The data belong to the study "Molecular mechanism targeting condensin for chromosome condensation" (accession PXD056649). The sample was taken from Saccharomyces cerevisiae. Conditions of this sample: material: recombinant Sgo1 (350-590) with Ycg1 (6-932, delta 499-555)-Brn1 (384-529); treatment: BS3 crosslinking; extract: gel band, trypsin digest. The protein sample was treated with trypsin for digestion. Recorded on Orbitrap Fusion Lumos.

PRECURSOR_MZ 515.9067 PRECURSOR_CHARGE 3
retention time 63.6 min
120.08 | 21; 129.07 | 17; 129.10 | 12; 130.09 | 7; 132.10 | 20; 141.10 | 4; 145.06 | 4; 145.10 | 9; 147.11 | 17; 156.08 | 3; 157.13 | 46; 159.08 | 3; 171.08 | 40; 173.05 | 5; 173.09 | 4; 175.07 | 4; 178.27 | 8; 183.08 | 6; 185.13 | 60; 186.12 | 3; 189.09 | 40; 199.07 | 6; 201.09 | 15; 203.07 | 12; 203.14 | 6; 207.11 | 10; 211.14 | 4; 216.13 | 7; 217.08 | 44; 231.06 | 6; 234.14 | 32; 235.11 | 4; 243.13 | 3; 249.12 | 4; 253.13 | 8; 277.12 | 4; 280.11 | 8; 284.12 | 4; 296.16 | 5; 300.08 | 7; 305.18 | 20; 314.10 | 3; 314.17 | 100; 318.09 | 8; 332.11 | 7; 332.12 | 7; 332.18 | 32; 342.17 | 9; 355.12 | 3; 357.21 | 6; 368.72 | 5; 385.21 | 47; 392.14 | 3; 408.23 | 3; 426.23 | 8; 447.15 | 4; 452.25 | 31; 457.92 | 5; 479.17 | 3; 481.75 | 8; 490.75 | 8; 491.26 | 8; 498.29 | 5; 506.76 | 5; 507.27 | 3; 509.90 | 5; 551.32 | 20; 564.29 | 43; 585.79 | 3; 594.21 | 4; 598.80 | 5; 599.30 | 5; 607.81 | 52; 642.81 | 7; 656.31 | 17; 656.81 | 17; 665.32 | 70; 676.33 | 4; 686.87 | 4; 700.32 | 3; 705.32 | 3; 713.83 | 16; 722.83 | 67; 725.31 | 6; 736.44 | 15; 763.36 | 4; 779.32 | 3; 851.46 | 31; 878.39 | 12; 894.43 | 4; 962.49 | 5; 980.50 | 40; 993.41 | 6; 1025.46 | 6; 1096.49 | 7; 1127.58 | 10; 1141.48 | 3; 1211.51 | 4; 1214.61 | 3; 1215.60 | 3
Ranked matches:
#1 TDDSFEDK[+57.0215]VFASK | probable
Molecular formula: C67H100N16O26
Monoisotopic mass: 1544.6995 Da
Precursor error: -0.8 ppm
Explained intensity: 57%
Bonds covered: 12 of 12
Taxon: Saccharomyces cerevisiae
Observed mass: 1544.698 Da
Stretches of unproven order: none
Assigned peaks: 147.11 y1; 234.14 y2; 305.18 y3; 452.25 y4; 551.32 y5; 736.44 y6; 368.72 y6²⁺; 851.46 y7; 426.23 y7²⁺; 980.50 y8; 490.75 y8²⁺; 1127.58 y9; 564.29 y9²⁺; 1214.61 y10; 607.81 y10²⁺; 665.32 y11²⁺; 722.83 y12²⁺; 217.08 b2; 332.11 b3; 129.10 y1-H2O; 130.09 y1-NH3; 216.13 y2-H2O; 962.49 y8-H2O; 481.75 y8-H2O²⁺; 598.80 y10-H2O²⁺; 656.31 y11-H2O²⁺; 713.83 y12-H2O²⁺; 199.07 b2-H2O; 314.10 b3-H2O; 189.09 a2; 509.90 p-H2O³⁺; 159.08 internal AS; 175.07 internal DS-CO; 203.07 internal DS; 207.11 internal SF-CO; 231.06 internal DD; 235.11 internal SF; 249.12 internal FE-CO; 277.12 internal FE; 300.08 internal DDS-H2O; 318.09 internal DDS; 392.14 internal FED; 479.17 internal DSFE; 120.08 imm F; 491.26 y8²⁺ 13C; 599.30 y10-H2O²⁺ 13C; 656.81 y11-H2O²⁺ 13C; 1215.60 y10 13C